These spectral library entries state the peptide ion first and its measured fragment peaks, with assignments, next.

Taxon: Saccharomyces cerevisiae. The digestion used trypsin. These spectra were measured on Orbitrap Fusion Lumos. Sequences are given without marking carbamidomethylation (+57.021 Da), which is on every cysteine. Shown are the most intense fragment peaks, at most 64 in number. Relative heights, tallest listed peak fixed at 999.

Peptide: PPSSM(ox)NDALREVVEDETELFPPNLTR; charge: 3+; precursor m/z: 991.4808
	167.118: 32 [a2]
	175.119: 104 [y1]
	178.274: 190
	185.092: 32 [internal-PS]
	195.113: 39 [b2]
	282.145: 37 [b3]
	349.203: 167 [y6++]
	422.240: 40 [internal-PPNL]
	559.251: 34
	600.347: 143 [y5]
	637.367: 48
	657.312: 60 [b12++]
	674.846: 33
	680.373: 140 [y6-NH3]
	681.284: 59 [b7-CH4SO]
	697.400: 999 [y6]
	706.846: 45 [b13++]
	739.368: 36
	745.283: 53 [b7]
	771.367: 36 [b14++]
	796.882: 118
	828.880: 107 [b15++]
	829.382: 119 [b15++ M+1]
	844.468: 423 [y7]
	886.393: 36
	893.402: 66 [b16++]
	912.428: 35
	946.805: 49
	957.552: 264 [y8]
	959.920: 35
	964.145: 39
	970.149: 372 [parent-CH4SO+++]
	976.448: 98
	985.478: 32 [parent-H2O+++]
	985.813: 100 [parent-NH3+++]
	999.942: 38 [b18-NH3++]
	1008.448: 117 [b18++]
	1032.990: 65
	1064.989: 75 [b19++]
	1086.594: 153 [y9]
	1106.523: 44
	1114.582: 195 [y19++]
	1138.522: 57 [b20++]
	1139.025: 90 [b20++ M+1]
	1172.095: 32 [y20++]
	1187.642: 142 [y10]
	1229.116: 62 [y21++]
	1257.627: 44
	1305.639: 34
	1314.152: 53
	1316.684: 206 [y11]
	1347.152: 34
	1357.667: 135 [y24-CH4SO++]
	1380.668: 35 [y24-H2O++]
	1389.668: 59 [y24++]
	1397.686: 53
	1406.194: 195 [y25-CH4SO++]
	1406.695: 393 [y25-CH4SO++ M+1]
	1431.711: 105 [y12]
	1438.194: 56 [y25++]
	1438.695: 123 [y25++ M+1]
	1495.703: 37
	1560.753: 67 [y13]
	1659.824: 47 [y14]
Conf.: 99%